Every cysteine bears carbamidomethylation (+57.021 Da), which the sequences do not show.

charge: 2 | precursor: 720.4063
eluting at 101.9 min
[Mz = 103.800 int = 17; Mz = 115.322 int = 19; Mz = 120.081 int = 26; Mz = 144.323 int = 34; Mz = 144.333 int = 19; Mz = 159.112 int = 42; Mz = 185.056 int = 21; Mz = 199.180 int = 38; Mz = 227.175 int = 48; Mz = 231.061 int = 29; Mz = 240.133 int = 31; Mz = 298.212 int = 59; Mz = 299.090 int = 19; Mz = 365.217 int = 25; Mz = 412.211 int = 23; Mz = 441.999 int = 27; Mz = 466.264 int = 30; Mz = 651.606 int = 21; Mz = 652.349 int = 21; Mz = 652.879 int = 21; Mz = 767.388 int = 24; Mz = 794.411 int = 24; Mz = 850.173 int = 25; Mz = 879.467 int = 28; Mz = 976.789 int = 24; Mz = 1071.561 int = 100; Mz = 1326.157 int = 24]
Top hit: ILAAPAAEALNVMR
Match probability: 0.60
Competing matches: other 0.40
Neutral mass: 1438.798 Da
Assignments:
a2 199.180
b2 227.175
int(AAP) 240.133
b3 298.212
y10 1071.561

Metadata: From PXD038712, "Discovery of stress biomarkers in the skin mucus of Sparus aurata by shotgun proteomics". Organism of origin: Sparus aurata. The protease used was trypsin. Recorded on Q Exactive.